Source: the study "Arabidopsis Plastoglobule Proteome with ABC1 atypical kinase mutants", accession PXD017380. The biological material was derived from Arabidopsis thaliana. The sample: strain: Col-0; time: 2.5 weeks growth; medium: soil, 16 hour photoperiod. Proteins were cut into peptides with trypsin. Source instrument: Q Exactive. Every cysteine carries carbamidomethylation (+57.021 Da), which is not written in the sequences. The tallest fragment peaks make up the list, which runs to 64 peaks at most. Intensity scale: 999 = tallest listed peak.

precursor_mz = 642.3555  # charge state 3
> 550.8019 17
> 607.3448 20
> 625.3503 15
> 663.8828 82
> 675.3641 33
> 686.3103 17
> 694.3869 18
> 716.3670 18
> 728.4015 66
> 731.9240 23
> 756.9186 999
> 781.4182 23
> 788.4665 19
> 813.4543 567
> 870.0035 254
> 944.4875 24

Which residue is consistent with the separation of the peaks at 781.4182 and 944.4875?
Subtraction gives 163.0693, which matches the residue mass of tyrosine (Y) (163.0633).

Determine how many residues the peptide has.
Its length is 17 residues.

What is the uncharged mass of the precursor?
That works out to 1924.045 Da: (m/z − 1.00728) × 3.

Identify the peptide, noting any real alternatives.
GELIGEILRYSGVRVTY (very strong)

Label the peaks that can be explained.
694.3869  y6
781.4182  y7 +S
944.4875  y8 +Y
550.8019  y9 2+ +R
607.3448  y10 2+ +L
663.8828  y11 2+ +I
728.4015  y12 2+ +E
756.9186  y13 2+ +G
813.4543  y14 2+ +I
870.0035  y15 2+ +L

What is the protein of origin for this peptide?
Thioredoxin-like protein CDSP32, chloroplastic (CDSP32, Q9SGS4), residues 286 to 302 (not unique: other genes encoding it, 1).

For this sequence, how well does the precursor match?
m/z calculated: 642.3545. Resulting error: +1.5 ppm.

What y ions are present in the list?
y6, y7, y8, y9, y10, y11, y12, y13, y14 and y15.

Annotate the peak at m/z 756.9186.
m/z 756.9186 is assigned as y13 2+, that is, the last 13 residues (GEILRYSGVRVTY), charge 2+.